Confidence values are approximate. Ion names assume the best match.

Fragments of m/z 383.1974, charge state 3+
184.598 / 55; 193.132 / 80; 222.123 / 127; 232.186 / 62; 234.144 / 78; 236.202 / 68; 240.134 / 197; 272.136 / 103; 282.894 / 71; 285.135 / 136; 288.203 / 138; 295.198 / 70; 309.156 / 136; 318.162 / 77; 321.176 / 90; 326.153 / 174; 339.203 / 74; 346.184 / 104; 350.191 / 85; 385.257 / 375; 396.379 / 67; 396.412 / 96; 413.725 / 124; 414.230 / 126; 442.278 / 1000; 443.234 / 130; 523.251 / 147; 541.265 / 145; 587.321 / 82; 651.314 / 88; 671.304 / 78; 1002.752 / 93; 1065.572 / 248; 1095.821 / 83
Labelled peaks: {"y(2) +IR": 288.203, "y(3) +P": 385.257, "y(3)(2+)": 193.132, "y(4) +G": 442.278, "b(2)-H2O": 240.134, "b(3)-H2O": 339.203, "b(5)-H2O": 541.265}
Leading candidate: EKVDSM(+15.99)GPIR (prob. 0.90)
Modified residues: oxidation on M6 | Calculated monoisotopic mass: 1146.5703 Da | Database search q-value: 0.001 | Protein match: Chorismate synthase ARO2 (ARO2, P28777) | Organism: Saccharomyces cerevisiae

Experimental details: The sample derives from Saccharomyces cerevisiae. The study asks whether structural motifs in yeast nucleoporins drive co-translational assembly of nuclear pore subcomplexes. Quantitative mass spectrometry of StrepII-tagged Nsp1 pull-downs compared complex composition between Nup57 wild-type and Nup57 mutant strains (alpha-beta domain deletion and CCS1 chimeras with Nup82). Experimental condition: material: affinity pull-down eluate. Proteins were digested with trypsin. The data come from Orbitrap Fusion Lumos. These are deconvoluted peaks, so an ion of higher charge, the precursor included, can appear at its 1+ m/z.